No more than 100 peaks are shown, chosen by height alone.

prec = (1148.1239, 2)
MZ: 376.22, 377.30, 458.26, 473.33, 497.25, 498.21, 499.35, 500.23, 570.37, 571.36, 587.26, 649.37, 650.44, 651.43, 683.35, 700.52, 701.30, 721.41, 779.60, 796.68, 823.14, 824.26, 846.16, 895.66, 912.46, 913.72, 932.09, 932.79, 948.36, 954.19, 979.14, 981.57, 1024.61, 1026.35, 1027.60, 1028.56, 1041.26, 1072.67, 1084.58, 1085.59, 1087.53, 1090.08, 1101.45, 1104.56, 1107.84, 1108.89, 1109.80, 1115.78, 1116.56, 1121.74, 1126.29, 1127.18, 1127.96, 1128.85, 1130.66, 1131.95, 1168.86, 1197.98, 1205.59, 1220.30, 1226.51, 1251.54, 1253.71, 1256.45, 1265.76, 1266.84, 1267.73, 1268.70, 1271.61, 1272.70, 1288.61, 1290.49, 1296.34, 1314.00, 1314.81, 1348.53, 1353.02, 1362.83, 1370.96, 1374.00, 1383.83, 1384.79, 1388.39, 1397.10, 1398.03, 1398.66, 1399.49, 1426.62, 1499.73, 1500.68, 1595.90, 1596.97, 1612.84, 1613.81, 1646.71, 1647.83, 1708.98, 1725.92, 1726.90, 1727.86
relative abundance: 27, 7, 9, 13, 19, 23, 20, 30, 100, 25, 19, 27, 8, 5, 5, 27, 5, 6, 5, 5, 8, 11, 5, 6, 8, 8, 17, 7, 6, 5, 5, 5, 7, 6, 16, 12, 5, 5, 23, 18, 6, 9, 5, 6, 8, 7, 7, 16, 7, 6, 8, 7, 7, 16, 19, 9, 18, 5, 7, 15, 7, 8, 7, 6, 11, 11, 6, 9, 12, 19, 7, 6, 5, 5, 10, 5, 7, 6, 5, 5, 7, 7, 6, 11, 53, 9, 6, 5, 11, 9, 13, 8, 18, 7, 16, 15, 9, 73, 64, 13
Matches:
1. [+229.1629]-LDEIPDDEDLDLIPPK[+229.1629], 99%
Modifications: a TMT 6/10/11-plex tag on the N-terminus and a TMT 6/10/11-plex tag on K16
Chemical formula: C97[13C]8H169N19[15N]2O35
Calculated mass: 2294.2299 Da
Precursor error: +1.5 ppm
Explained intensity: 41%
Backbone bonds with an ion: 11 of 15
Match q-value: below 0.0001
Order taken from the database: L1-D2, P5-D6, E8-D9, L10-D11
Peaks accounted for: y1 (376.22); y2 (473.33); y3 (570.37); y5 (796.68); y7 (1024.61); y9 (1268.70); y10 (1383.83); y12 (1595.90); y13 (1708.98); b2 (458.26); b3 (587.26); b4 (700.52); b6 (912.46); b7 (1027.60); b9 (1271.61); b11 (1499.73); b12 (1612.84); b13 (1725.92); y8-H2O (1121.74); b9-H2O (1253.71); y1+i (377.30); y3+i (571.36); b7+i (1028.56); b11+i (1500.68); y12+i (1596.97); b12+i (1613.81); b13+i (1726.90)

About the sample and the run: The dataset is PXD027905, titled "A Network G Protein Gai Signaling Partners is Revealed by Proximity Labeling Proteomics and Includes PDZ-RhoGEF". Taxon: Homo sapiens. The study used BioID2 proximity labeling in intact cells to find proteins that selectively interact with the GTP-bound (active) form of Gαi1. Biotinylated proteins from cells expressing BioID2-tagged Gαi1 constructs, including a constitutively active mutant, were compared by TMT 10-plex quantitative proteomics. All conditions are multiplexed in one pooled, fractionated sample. Digestion: trypsin. The fragmentation method was CID, and the measurements were made on Orbitrap Fusion. Fragment tolerance: 0.5 m/z.